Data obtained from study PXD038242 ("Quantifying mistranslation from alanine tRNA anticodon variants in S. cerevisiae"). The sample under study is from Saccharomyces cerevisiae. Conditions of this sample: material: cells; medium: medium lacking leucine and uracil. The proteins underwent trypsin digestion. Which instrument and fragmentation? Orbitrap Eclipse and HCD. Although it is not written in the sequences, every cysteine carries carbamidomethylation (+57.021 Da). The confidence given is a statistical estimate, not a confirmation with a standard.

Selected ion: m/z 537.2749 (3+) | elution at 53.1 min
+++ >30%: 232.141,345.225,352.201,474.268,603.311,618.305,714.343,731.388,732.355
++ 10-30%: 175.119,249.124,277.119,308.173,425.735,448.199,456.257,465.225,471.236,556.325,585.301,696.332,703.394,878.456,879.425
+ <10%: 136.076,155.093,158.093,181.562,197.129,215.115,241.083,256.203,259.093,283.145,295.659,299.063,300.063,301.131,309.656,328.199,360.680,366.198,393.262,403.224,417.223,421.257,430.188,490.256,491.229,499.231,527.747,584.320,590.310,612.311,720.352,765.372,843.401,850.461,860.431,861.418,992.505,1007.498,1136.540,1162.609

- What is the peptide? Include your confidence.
  FYHK[Acetyl]IFEEEIGR 99%

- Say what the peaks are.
  136.076 → Imm-Y
158.093 → y1-NH3
175.119 → y1
215.115 → y2-NH3
232.141 → y2
241.083 → internal EE-H2O
249.124 → internal FE-CO
259.093 → internal EE
277.119 → internal FE
283.145 → a2
301.131 → internal YH
308.173 → internal HK[Acetyl]
309.656 → b4++
328.199 → y3-NH3
345.225 → y3
366.198 → b5++
421.257 → internal HK[Acetyl]I
430.188 → b3-H2O
448.199 → b3
456.257 → y4-H2O
471.236 → internal YHK[Acetyl]
474.268 → y4
584.320 → internal YHK[Acetyl]I
585.301 → y5-H2O
590.310 → a4
603.311 → y5
618.305 → b4
703.394 → a5
714.343 → y6-H2O
731.388 → b5
732.355 → y6
850.461 → a6
878.456 → b6
879.425 → y7
992.505 → y8
1007.498 → b7
1136.540 → b8
1162.609 → y9